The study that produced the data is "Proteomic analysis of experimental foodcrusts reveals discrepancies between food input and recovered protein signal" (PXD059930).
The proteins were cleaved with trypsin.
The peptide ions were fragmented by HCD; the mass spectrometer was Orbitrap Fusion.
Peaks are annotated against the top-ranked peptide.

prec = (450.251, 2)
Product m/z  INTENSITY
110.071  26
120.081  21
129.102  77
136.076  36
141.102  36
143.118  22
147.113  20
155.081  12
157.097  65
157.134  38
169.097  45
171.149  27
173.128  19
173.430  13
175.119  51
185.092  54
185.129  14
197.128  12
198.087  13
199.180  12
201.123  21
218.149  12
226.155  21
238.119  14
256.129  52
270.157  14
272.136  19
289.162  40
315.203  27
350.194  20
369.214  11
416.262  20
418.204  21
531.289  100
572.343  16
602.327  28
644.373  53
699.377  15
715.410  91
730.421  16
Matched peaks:
175.119: y1 +R
289.162: y2 +N
418.204: y3 +E
531.289: y4 +I
644.373: y5 +I
256.129: b3 +TPG
369.214: b4 +I
272.136: y2-NH3
238.119: b3-H2O
Peptide matches:
1. TPGIIENR | 99%
Formula: C38H66N12O13; Share of listed intensity explained: 29%; Cleavages seen: 5 of 7; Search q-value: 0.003; Neutral mass: 898.487 Da; Termini: one end was not made by the enzyme